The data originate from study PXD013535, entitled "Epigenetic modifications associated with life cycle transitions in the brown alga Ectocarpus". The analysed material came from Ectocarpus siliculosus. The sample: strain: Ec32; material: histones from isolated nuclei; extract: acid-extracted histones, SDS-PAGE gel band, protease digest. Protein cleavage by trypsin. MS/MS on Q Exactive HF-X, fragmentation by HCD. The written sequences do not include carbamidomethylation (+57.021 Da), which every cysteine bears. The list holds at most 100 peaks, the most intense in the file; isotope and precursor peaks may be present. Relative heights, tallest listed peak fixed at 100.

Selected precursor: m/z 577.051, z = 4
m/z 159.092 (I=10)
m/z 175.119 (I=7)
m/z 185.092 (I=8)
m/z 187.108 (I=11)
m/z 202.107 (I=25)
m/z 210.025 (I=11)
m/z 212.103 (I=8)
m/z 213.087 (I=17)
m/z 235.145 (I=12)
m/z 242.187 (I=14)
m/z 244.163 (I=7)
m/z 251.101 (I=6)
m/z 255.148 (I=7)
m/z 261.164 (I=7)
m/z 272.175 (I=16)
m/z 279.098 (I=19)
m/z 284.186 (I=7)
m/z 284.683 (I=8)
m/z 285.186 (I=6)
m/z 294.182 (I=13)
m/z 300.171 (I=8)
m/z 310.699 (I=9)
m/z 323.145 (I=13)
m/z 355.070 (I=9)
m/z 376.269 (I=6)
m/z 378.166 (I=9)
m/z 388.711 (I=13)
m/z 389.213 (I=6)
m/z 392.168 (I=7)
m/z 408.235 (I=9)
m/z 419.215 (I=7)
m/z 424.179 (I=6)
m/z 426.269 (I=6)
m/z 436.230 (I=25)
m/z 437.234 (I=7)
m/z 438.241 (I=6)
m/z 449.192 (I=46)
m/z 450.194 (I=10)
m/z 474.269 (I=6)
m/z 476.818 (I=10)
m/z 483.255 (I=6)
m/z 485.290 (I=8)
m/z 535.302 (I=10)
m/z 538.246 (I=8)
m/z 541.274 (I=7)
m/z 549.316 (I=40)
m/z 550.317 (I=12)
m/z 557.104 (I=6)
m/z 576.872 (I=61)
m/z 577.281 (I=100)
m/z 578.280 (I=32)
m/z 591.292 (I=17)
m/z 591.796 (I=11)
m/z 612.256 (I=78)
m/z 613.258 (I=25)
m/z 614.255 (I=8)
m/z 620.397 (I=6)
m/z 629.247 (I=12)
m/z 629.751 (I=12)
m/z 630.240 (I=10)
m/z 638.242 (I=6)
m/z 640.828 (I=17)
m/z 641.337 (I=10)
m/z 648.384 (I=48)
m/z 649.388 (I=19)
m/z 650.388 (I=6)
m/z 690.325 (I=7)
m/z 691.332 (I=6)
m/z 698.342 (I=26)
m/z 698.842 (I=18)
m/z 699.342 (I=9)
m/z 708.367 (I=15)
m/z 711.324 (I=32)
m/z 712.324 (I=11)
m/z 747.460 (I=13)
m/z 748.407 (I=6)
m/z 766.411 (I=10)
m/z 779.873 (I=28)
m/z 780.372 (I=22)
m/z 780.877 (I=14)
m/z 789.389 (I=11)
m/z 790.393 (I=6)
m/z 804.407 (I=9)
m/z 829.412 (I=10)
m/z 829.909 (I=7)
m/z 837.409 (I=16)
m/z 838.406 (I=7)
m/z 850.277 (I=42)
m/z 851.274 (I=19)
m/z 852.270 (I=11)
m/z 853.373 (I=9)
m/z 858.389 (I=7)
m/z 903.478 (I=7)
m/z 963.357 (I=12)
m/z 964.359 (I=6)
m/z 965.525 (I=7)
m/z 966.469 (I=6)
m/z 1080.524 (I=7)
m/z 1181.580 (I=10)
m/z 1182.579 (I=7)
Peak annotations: 474.269 (y4) | 708.367 (y6) | 837.409 (y7) | 483.255 (y8 2+) | 1080.524 (y9) | 1181.580 (y10) | 591.292 (y10 2+) | 640.828 (y11 2+) | 698.342 (y12 2+) | 779.873 (y13 2+) | 829.412 (y14 2+) | 323.145 (b4) | 436.230 (b5) | 549.316 (b6) | 648.384 (b7) | 747.460 (b8) | 408.235 (a5) | 378.166 (internal-VYD) | 437.234 (b5 isotope) | 550.317 (b6 isotope) | 591.796 (y10 2+ isotope) | 649.388 (b7 isotope) | 650.388 (b7 2nd isotope) | 698.842 (y12 2+ isotope) | 699.342 (y12 2+ 2nd isotope) | 780.372 (y13 2+ isotope) | 780.877 (y13 2+ 2nd isotope) | 829.909 (y14 2+ isotope) | 838.406 (y7 isotope) | 1182.579 (y10 isotope)
Peptide: GAHGIIVVYDVTDKESFNNVK (prob. 99%)
Modified residues: none
Chemical formula: C103H161N27O33
Calculated monoisotopic mass: 2304.1750 Da
Explained intensity: 31%
Source protein: Rab1B, RAB family GTPase (Rab1B, D7FNV2)
Location: 80-100
Protein's organism: Ectocarpus siliculosus
Measured neutral mass: 2304.175 Da
Stretches of unproven order: G1-G4, S16-F17, N18-K21